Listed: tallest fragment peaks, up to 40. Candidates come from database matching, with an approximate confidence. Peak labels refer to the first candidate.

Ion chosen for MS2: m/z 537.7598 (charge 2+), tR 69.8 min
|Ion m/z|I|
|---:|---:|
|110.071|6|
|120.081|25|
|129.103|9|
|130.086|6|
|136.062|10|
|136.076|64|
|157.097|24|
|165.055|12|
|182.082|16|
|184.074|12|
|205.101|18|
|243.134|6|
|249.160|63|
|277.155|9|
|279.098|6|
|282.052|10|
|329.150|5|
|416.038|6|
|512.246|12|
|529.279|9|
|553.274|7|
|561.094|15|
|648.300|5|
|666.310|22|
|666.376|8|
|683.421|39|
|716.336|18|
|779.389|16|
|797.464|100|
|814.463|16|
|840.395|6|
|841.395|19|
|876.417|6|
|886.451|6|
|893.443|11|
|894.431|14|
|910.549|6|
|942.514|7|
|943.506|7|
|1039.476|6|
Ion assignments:
182.08	y1 +Y
666.31	b6
779.39	b7 +L
893.44	b8 +N
279.10	y2-17
648.30	b6-18
876.42	b8-17
120.08	imm F
136.08	imm Y
Proposed sequence: KTSDSFLNY
Match confidence: fairly high, 90%
Alternatives: none
Molecular formula: C48H71N11O17
Calculated mass: 1073.5029 Da
Precursor error: +2.0 ppm
From protein: Coiled-coil domain-containing protein 141 (CCDC141, Q6ZP82)
Precursor neutral mass: 1073.505 Da
Stretches of unproven order: K1-F6

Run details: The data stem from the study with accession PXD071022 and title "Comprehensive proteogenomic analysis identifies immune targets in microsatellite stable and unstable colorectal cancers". Sample source (organism): Homo sapiens. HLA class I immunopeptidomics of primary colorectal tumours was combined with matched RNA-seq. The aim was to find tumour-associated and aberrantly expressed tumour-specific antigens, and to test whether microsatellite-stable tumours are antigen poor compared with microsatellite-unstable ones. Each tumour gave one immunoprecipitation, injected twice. Sample conditions: material: primary tumor tissue (colon); clinical group: gastrointestinal stromal tumor; extract: HLA class I peptides (W6/32 immunoprecipitation). The analysis was done without digesting the sample with a protease. Data were collected on Orbitrap Ascend.